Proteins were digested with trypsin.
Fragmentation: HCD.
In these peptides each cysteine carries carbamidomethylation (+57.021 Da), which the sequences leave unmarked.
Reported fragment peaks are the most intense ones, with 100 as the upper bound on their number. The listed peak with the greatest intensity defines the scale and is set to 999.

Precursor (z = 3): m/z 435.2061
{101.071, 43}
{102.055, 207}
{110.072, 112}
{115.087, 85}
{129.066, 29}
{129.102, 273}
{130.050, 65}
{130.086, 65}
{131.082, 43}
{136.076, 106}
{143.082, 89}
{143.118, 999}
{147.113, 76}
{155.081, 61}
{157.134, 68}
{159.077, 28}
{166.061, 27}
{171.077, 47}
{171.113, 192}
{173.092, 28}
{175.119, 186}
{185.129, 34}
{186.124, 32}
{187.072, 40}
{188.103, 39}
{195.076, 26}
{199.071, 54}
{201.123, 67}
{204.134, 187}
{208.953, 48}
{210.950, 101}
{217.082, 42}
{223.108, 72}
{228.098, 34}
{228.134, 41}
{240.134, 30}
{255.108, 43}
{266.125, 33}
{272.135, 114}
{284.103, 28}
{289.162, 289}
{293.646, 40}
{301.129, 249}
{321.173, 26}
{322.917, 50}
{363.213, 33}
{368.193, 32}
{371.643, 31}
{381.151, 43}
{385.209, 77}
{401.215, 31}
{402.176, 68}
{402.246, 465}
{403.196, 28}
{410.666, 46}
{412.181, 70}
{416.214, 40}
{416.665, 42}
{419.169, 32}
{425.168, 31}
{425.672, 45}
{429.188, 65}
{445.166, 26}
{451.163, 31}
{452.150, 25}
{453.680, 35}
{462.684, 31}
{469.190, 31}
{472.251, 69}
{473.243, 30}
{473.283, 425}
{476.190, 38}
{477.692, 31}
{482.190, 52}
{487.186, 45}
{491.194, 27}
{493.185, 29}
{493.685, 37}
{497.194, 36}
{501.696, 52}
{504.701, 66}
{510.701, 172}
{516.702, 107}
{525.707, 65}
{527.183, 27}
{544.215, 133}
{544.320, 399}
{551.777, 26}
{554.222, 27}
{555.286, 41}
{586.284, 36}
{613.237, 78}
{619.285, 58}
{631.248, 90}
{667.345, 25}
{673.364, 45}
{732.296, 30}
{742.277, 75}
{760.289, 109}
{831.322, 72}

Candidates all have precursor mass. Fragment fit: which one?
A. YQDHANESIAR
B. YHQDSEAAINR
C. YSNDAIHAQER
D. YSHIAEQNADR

Option B: YHQDSEAAINR. The number of matched b and y ions is 2 for A, 12 for B, 1 for C and 1 for D.

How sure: 99%
Identified fragments: 175.12 y1, 289.16 y2, 402.25 y3, 473.28 y4, 544.32 y5, 673.36 y6, 301.13 b2, 429.19 b3, 544.22 b4, 631.25 b5, 760.29 b6, 831.32 b7, 272.14 y2-17, 527.18 b4-17, 613.24 b5-18, 742.28 b6-18, 371.64 b6-18^2, 732.30 a6, 381.15 int HQD, 385.21 int EAAI, 101.07 immonium Q, 102.06 immonium E, 110.07 immonium H, 136.08 immonium Y